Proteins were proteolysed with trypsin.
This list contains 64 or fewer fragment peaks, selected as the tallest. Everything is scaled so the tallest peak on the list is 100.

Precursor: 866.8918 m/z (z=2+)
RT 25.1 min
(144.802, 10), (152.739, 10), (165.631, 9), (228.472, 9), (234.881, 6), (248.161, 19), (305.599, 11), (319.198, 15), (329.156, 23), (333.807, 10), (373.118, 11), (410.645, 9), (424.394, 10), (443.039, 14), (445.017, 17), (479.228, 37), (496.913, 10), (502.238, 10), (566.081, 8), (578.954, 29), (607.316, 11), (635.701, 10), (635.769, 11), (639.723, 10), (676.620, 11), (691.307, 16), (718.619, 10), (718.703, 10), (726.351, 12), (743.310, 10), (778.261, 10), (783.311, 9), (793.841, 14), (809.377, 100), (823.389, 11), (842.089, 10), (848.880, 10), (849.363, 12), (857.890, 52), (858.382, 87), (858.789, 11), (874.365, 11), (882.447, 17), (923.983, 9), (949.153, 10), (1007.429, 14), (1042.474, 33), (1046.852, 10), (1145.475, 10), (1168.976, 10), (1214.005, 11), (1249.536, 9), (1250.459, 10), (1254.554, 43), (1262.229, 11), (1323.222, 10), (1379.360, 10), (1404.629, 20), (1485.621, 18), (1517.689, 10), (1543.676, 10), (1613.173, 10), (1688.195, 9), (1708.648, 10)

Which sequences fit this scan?
N[+0.9840]GRPATQGVC[+57.0215]PDC[+57.0215]ATK (99%)

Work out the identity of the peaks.
248.161 -> y2, 319.198 -> y3, 329.156 -> b3, 373.118 -> int C[+57.0215]PD, 479.228 -> y4, 691.307 -> y6, 726.351 -> b7, 743.310 -> b14^2+, 793.841 -> b15^2+, 809.377 -> y15^2+, 857.890 -> precursor-H2O^2+, 858.382 -> precursor-NH3^2+, 882.447 -> b9, 1007.429 -> y9, 1042.474 -> b10, 1254.554 -> b12, 1404.629 -> y13, 1485.621 -> b14

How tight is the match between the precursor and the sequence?
The calculated value is m/z 866.8907, and the resulting error is +1.3 ppm.

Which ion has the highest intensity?
m/z: 809.377 | Ion: y15^2+ | Description: the last 15 residues (GRPATQGVCPDCATK), charge 2+

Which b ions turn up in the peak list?
b3, b7, b9, b10, b12, b14 and b15.